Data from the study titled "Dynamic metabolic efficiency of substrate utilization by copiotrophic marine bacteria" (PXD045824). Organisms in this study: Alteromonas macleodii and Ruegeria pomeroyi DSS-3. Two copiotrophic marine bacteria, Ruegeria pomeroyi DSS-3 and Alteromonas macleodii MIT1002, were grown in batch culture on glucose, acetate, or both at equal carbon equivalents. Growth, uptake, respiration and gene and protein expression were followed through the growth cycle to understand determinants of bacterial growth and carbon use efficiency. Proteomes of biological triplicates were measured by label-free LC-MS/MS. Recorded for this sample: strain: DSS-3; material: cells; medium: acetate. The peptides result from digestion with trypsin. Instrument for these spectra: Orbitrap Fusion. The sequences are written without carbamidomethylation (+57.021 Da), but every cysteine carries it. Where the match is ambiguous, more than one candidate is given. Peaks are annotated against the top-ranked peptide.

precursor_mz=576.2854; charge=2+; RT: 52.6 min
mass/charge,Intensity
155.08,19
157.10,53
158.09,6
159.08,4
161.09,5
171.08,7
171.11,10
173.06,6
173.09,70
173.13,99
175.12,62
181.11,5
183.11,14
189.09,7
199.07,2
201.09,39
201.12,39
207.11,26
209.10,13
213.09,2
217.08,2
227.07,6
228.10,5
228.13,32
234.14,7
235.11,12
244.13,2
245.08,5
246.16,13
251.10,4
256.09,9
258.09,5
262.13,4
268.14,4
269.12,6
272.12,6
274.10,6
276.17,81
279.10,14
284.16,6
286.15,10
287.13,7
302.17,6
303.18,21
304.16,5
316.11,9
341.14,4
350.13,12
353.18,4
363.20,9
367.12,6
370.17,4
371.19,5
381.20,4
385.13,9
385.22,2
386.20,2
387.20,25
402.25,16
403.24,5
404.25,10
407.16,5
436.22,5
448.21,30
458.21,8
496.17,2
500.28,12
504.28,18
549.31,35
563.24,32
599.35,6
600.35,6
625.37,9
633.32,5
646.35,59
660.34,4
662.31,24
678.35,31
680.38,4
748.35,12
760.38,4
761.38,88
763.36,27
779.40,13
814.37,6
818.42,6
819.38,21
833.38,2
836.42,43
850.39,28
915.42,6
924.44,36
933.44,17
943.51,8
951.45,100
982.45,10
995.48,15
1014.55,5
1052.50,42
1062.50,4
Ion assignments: 175.12 [y1 +R] | 304.16 [y2 +E] | 504.28 [y4 +TV] | 646.35 [y6 +AA] | 761.38 [y7 +D] | 924.44 [y8 +Y] | 995.48 [y9 +A] | 1052.50 [y10 +G] | 157.10 [b2 +VG] | 228.13 [b3 +A] | 158.09 [y1-NH3] | 286.15 [y2-H2O] | 287.13 [y2-NH3] | 385.22 [y3-H2O] | 386.20 [y3-NH3] | 244.13 [int. AAT] | 350.13 [int. AYD] | 407.16 [int. GAYD]
Candidate peptides:
  VGAYDAATVER, probability 99%
Modified residues: none | Monoisotopic mass: 1150.5619 Da | Mass error: -4.9 ppm | Bonds covered: 8 of 10 | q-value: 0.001 | Observed mass: 1150.556 Da | Residues whose order the peaks leave open: T8-V9